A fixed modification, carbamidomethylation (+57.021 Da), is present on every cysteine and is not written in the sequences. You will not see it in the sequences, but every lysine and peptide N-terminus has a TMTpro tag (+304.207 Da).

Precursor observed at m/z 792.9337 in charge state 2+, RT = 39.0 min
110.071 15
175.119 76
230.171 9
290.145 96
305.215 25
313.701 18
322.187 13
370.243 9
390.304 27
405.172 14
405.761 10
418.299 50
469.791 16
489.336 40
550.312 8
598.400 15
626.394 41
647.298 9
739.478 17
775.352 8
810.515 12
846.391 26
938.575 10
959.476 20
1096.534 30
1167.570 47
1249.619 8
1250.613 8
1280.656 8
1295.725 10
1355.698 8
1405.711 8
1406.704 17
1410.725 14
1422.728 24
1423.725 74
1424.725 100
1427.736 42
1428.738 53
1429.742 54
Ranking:
- IAHLAQIEDDR: very strong, 99%
PTMs: only the fixed ones; Chemical formula: C62[13C]7H114N18[15N]2O22; Cleavages seen: 9 of 10; From protein: Structural maintenance of chromosomes flexible hinge domain-containing protein 1 (SMCHD1, A6NHR9); Residues: 1726-1736; Protein's organism: Homo sapiens; Neutral mass: 1583.853 Da
Assigned peaks:
110.071 15 imm(H)
175.119 76 y1
230.171 9 unassigned
290.145 96 y2
305.215 25 tag ion
313.701 18 unassigned
322.187 13 int(AHL)
370.243 9 unassigned
390.304 27 a1
405.172 14 y3
405.761 10 b5++
418.299 50 b1
469.791 16 b6++
489.336 40 b2
550.312 8 unassigned
598.400 15 a3
626.394 41 b3
647.298 9 y5
739.478 17 b4
775.352 8 y6
810.515 12 b5
846.391 26 y7
938.575 10 b6
959.476 20 y8
1096.534 30 y9
1167.570 47 y10
1249.619 8 unassigned
1250.613 8 unassigned
1280.656 8 unassigned
1295.725 10 b9
1355.698 8 unassigned
1405.711 8 unassigned
1406.704 17 unassigned
1410.725 14 unassigned
1422.728 24 unassigned
1423.725 74 unassigned
1424.725 100 unassigned
1427.736 42 unassigned
1428.738 53 unassigned
1429.742 54 unassigned

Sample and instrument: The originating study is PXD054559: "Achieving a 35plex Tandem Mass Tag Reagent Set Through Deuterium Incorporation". Sample species: Homo sapiens. Conditions of this sample: material: cells. Digestion: trypsin. How were the ions fragmented? By HCD.